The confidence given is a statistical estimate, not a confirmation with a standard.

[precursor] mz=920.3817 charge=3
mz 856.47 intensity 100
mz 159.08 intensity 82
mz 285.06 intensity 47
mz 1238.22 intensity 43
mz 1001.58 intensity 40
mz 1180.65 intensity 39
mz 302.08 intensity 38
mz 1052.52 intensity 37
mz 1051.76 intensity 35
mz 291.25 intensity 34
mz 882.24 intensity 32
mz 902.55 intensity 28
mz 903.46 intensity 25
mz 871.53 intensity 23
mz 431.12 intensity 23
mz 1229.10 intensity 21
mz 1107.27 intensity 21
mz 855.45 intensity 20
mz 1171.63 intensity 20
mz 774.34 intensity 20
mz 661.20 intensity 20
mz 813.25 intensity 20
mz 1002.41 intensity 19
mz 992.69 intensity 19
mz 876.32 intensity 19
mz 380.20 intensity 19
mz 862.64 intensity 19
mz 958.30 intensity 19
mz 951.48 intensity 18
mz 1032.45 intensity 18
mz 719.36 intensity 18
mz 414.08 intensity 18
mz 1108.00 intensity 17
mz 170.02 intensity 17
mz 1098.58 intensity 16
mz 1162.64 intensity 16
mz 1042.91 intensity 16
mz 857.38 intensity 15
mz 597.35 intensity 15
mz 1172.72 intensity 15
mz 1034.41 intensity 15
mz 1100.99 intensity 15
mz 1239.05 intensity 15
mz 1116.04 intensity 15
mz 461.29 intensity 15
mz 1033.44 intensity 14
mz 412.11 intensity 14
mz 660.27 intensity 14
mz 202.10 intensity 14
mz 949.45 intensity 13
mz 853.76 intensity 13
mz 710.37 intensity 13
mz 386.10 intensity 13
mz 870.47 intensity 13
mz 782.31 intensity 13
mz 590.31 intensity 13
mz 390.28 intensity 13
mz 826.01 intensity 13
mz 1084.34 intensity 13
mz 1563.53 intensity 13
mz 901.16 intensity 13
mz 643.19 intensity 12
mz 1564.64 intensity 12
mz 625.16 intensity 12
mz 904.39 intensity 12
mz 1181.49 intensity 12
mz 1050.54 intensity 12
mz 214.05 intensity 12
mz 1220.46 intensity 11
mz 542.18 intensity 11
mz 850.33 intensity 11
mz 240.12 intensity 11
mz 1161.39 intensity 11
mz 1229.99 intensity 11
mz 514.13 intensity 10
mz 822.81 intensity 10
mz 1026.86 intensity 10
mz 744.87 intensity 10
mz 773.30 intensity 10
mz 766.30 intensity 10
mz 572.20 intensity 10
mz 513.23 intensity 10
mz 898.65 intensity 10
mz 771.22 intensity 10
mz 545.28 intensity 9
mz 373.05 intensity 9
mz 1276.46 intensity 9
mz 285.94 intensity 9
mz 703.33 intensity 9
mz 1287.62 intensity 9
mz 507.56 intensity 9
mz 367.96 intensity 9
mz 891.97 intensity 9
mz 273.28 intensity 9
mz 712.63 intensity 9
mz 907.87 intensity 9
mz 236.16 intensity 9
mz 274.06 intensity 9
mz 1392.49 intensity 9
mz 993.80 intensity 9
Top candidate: WDEQTSNTK[Label:13C(6)15N(2)]GDDDEES[Phospho]DEEAVK[Label:13C(6)15N(2)]K[Label:13C(6)15N(2)]
ID confidence: confident
Competing matches: -
Elemental formula: C89[13C]18H164N23[15N]6O53P
Precursor mass error: +1.4 ppm
From protein: U4/U6 small nuclear ribonucleoprotein Prp3 (PRPF3, O43395)
Location: 604-626
Species: Homo sapiens
Explained peaks:
159.08  immonium W
1238.22  y22-H3PO4^2+
1001.58  y8
1180.65  y21-H3PO4^2+
302.08  b2
291.25  y2
431.12  b3
1002.41  y8 iso1
1032.45  y9-H3PO4
719.36  y6
1098.58  b9
1100.99  y19^2+ or b19-H3PO4^2+
461.29  y4
1033.44  y9-H3PO4 iso1
660.27  b5
590.31  y5
390.28  y3
643.19  b5-NH3
1050.54  y18^2+
542.18  b4-NH3

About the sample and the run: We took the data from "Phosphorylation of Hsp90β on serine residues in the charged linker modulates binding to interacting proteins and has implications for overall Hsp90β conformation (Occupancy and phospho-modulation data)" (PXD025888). Sample source (organism): Homo sapiens. The mass spectrometer was Orbitrap Fusion. Expect fragment mass errors of up to 0.5 m/z.